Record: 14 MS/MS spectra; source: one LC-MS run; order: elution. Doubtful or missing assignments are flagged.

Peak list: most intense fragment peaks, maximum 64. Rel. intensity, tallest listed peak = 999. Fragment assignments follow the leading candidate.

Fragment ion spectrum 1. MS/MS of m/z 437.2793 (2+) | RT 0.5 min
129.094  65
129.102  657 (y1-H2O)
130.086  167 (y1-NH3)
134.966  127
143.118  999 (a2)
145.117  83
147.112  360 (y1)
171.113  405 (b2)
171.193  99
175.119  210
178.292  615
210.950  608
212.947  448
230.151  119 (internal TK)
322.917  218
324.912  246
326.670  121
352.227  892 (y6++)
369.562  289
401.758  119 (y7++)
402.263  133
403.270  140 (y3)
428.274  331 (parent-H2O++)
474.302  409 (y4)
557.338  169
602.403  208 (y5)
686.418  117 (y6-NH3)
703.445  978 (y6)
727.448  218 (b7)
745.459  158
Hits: {"AVTKAQKK": 0.99}
Monoisotopic mass: 872.5444 Da | Backbone bonds with an ion: 6 of 7

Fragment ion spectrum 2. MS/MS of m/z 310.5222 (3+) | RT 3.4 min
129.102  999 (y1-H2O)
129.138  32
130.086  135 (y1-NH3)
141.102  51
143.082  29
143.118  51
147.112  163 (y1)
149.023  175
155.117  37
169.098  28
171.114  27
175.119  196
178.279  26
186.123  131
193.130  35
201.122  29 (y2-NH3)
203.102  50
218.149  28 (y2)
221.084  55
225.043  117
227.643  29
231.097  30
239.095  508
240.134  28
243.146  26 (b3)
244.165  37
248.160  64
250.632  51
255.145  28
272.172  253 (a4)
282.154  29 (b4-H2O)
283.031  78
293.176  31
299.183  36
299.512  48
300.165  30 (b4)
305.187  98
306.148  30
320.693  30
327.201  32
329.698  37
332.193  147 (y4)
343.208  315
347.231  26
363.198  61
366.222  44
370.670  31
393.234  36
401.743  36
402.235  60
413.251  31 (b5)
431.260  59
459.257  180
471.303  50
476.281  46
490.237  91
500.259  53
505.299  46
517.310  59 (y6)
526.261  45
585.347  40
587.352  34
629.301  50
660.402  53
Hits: {"GGKGLGKGGAK": 0.90}
Monoisotopic mass: 928.5454 Da | Backbone bonds with an ion: 6 of 10

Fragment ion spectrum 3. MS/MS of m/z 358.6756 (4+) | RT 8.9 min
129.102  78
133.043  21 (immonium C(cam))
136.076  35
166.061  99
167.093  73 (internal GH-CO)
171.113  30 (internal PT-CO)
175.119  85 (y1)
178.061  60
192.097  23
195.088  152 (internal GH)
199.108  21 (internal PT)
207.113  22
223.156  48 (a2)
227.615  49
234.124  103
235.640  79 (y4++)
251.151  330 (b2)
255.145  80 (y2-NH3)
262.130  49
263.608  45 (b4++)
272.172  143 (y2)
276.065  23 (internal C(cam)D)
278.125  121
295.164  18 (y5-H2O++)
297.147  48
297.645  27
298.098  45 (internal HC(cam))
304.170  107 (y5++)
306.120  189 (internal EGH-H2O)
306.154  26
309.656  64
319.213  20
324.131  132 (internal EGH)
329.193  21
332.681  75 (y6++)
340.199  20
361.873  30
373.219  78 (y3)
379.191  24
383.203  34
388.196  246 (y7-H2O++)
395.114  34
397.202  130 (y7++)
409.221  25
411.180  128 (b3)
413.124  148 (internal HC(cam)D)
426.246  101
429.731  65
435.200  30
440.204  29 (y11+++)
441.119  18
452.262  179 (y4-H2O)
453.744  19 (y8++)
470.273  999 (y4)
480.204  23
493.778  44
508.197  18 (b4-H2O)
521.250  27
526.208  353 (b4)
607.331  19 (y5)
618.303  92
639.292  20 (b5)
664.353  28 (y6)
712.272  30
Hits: {"IHC(cam)DLEGHPTPR": 0.99}
Monoisotopic mass: 1430.6725 Da | Backbone bonds with an ion: 11 of 11

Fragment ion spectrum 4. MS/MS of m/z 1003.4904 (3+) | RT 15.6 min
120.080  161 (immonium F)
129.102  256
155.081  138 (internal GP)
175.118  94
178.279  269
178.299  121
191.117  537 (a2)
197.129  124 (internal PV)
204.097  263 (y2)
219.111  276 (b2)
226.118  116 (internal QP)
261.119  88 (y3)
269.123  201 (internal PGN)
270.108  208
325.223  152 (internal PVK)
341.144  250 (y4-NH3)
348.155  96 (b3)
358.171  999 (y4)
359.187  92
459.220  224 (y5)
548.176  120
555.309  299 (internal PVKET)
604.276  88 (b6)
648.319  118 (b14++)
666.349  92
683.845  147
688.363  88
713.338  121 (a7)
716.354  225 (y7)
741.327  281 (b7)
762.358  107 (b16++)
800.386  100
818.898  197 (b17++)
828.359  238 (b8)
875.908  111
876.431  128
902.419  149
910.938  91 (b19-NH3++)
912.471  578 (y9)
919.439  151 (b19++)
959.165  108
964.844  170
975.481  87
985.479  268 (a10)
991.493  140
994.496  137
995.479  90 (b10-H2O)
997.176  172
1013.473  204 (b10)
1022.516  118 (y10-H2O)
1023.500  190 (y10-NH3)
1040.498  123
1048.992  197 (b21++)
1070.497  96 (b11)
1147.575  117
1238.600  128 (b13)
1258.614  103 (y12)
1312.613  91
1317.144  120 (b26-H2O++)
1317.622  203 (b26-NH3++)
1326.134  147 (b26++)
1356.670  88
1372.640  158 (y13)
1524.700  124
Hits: {"AFEGQAHSGKGPAGVELNSMQPVKETPGNA": 0.99}
Monoisotopic mass: 3007.4458 Da | Backbone bonds with an ion: 19 of 29

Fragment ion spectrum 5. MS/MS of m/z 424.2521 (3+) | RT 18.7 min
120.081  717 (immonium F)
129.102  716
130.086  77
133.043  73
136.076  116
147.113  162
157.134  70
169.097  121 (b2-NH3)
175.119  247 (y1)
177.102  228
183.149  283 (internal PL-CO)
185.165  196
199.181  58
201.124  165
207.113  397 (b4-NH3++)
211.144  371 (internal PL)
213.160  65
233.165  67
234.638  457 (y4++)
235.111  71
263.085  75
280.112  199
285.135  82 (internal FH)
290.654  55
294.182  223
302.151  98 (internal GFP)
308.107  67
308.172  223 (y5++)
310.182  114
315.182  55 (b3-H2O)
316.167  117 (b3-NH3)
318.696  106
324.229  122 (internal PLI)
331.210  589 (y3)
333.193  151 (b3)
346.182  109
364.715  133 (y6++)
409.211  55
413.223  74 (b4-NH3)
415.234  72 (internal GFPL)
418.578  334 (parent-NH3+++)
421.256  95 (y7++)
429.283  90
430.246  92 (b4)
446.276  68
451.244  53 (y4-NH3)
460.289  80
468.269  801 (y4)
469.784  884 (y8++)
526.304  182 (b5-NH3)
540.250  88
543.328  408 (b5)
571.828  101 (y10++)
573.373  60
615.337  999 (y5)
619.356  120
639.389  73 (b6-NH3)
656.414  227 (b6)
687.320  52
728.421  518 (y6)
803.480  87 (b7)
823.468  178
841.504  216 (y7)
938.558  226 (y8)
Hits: {"KGFPLIFHGVR": 0.99}
Monoisotopic mass: 1269.7346 Da | Backbone bonds with an ion: 8 of 10

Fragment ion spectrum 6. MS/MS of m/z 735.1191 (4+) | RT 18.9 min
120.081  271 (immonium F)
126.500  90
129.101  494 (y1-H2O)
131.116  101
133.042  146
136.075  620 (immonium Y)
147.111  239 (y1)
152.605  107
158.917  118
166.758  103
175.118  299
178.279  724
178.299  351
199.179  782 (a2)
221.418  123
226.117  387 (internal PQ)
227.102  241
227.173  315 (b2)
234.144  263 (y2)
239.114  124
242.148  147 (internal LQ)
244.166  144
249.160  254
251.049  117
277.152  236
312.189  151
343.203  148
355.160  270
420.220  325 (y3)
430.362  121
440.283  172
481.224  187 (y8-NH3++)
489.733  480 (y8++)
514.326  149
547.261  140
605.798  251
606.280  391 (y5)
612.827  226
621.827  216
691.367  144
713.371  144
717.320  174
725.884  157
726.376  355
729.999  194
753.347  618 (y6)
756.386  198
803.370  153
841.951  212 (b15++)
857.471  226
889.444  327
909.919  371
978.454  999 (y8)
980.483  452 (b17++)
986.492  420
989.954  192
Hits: {"ILQSEKIHQGGKTFDYNPQFADWSK": 0.90}
Monoisotopic mass: 2936.4457 Da | Backbone bonds with an ion: 8 of 24

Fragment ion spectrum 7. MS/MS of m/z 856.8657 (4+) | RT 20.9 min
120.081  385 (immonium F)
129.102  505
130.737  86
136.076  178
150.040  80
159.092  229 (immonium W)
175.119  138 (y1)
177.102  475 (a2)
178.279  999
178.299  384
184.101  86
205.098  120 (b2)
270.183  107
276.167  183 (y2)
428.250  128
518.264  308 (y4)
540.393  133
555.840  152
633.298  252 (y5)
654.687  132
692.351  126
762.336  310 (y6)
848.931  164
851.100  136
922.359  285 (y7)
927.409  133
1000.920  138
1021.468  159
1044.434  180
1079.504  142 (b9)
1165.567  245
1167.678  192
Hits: {"GFLNNKFEEGDSSGFWKESNNDC(cam)EDNQTR": 0.90}
Monoisotopic mass: 3423.4334 Da | Backbone bonds with an ion: 8 of 28

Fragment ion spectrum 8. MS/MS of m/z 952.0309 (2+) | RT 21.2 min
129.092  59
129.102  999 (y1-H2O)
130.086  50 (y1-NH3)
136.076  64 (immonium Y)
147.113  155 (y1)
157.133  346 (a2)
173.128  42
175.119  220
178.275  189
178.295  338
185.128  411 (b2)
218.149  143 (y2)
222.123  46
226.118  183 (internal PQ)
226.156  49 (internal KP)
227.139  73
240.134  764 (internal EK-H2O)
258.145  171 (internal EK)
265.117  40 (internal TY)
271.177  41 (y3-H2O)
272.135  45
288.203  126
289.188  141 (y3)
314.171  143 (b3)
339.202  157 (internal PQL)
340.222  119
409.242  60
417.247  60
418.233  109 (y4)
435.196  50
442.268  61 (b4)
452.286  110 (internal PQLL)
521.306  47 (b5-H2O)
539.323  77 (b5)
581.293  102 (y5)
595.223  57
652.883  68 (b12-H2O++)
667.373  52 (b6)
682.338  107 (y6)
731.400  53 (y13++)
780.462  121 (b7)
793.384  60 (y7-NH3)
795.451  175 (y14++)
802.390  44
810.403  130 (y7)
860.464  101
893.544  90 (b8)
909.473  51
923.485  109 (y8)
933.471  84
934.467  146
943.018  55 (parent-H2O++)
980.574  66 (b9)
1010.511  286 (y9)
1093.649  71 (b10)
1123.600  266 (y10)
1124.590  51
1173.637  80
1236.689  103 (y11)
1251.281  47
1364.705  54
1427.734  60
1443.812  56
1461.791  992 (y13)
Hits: {"ALEKPQLLSLQTYEAAK": 0.99}
Monoisotopic mass: 1902.0462 Da | Backbone bonds with an ion: 15 of 16

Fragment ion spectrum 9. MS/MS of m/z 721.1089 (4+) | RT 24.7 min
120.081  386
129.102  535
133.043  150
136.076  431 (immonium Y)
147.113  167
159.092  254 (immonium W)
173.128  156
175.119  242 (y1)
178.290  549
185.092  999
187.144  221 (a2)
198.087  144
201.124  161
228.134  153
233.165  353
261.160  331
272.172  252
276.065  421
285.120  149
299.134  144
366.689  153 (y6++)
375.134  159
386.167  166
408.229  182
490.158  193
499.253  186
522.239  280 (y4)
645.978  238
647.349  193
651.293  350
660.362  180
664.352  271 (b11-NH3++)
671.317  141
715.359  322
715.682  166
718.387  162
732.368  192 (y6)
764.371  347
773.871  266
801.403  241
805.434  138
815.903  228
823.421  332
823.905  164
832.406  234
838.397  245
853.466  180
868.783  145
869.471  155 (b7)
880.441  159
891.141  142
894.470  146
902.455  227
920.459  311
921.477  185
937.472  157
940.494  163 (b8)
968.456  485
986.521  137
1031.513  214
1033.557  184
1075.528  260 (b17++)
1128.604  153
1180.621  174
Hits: {"LTSRPQWALYQYHIDYNPLM(ox)EAR": 0.60, "anything else": 0.40}

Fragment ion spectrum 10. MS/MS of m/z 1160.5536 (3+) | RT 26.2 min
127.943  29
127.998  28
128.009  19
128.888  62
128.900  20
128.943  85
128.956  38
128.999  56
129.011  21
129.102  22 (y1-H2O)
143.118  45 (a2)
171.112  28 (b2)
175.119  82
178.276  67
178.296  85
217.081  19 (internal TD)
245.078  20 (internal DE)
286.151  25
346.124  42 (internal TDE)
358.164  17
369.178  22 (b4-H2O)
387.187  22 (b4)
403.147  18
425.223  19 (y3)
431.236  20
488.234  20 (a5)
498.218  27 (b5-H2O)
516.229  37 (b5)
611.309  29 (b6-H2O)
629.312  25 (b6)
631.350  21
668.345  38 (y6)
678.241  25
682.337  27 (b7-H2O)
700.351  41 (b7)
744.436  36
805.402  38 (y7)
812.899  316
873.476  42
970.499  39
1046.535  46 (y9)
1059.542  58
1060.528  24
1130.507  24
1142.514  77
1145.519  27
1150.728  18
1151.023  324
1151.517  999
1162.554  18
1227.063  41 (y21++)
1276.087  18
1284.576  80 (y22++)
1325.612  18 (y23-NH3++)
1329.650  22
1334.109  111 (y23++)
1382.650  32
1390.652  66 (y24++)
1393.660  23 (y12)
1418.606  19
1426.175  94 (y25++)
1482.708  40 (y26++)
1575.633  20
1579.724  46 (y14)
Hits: {"GLTDELALVDNNEEKMKGETMDLQHGSVFMK": 0.90}
Monoisotopic mass: 3478.6418 Da | Backbone bonds with an ion: 14 of 30

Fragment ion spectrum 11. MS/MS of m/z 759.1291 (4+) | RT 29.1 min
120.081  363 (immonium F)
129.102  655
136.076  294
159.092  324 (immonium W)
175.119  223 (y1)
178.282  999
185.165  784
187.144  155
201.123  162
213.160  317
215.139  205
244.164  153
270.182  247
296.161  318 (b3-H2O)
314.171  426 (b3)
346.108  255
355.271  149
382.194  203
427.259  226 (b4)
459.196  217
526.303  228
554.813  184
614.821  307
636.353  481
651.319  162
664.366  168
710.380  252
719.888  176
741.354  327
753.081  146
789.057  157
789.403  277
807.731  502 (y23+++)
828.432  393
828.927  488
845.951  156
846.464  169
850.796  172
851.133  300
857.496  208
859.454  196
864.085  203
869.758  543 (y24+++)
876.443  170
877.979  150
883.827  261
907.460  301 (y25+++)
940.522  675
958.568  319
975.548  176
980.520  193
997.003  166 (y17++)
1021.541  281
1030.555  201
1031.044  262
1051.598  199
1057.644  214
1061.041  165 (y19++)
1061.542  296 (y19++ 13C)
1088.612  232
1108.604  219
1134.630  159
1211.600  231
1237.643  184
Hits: {"(ac)-ASLLWGGDAGAAESERLNSHFSNLVHPR": 0.60, "anything else": 0.40}

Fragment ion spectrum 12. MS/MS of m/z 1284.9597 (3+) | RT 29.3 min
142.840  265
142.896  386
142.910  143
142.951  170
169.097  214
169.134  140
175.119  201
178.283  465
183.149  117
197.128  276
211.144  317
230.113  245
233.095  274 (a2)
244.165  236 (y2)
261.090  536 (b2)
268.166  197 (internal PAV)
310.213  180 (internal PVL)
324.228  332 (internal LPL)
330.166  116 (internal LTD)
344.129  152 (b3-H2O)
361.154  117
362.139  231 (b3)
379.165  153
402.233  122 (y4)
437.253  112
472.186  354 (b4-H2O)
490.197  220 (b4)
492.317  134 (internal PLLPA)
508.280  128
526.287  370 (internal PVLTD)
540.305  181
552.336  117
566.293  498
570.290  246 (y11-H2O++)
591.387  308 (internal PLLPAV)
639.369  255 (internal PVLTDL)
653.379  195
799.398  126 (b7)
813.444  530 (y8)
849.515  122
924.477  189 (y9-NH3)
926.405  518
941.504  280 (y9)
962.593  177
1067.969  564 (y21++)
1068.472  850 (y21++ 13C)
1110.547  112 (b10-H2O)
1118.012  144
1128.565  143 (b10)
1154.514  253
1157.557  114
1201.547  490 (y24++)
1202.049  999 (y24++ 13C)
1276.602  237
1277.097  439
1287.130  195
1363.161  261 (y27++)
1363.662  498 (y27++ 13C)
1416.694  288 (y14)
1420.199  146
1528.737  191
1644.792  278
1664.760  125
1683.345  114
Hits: {"METQPVLTDLPLLPAVPMAGDC(cam)SSTATDQPGKESAPK": 0.90}
Monoisotopic mass: 3851.8631 Da | Backbone bonds with an ion: 12 of 36

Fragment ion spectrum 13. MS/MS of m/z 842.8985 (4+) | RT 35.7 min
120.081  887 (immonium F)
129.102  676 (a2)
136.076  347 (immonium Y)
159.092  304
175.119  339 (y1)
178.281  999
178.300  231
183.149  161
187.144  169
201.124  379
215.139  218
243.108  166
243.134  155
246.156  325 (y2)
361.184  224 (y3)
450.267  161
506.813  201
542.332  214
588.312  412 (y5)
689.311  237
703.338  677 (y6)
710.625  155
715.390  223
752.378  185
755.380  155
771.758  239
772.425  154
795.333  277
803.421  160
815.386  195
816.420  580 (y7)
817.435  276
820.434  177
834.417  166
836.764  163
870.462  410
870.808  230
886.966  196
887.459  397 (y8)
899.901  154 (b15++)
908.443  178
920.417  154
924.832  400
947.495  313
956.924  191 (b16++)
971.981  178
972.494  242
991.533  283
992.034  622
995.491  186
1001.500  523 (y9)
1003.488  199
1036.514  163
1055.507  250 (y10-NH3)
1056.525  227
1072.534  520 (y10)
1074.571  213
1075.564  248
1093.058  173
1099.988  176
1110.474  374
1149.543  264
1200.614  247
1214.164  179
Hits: {"VGPDTERIYDDDFFQNLDGVANALDNIDAR": 0.90}
Monoisotopic mass: 3367.5593 Da | Backbone bonds with an ion: 11 of 29

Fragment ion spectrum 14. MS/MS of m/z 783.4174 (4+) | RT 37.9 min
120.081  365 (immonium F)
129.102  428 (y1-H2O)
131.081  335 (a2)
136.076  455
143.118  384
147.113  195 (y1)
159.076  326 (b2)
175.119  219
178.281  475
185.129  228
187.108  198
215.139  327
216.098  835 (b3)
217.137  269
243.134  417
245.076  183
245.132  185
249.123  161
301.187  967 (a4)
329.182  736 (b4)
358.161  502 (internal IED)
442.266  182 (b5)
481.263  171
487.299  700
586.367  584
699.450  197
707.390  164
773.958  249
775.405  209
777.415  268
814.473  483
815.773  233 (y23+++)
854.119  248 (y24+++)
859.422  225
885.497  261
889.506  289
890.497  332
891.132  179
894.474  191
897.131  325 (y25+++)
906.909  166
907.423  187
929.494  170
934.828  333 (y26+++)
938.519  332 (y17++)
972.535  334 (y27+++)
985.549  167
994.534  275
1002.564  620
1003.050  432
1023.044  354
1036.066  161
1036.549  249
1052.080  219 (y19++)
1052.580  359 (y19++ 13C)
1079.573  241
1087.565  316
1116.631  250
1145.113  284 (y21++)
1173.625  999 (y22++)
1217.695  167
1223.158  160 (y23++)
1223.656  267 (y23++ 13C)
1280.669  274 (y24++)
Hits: {"SAGIIEDVGGEVQNMLEKFGADINKALLAK": 0.90}
Monoisotopic mass: 3129.6380 Da | Backbone bonds with an ion: 11 of 29
Further peaks fit a co-eluting peptide: MLPTIIADNAGYDSADLVAQLR/3 at m/z 783.07, with y1 175.119, b2 245.132, y4 487.299, y5 586.367, y6 699.450, y7 814.473

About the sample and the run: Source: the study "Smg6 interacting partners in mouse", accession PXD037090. The sample under study is from Mus musculus. Experimental condition: material: chromatoid body from testis; genotype: control (Smg6 floxed, Ngn3-Cre negative); extract: DDX4 immunoprecipitation (chromatoid body isolation). Peptides were generated by digestion with trypsin. Instrument used: LTQ Orbitrap Elite. Fragmentation used: HCD.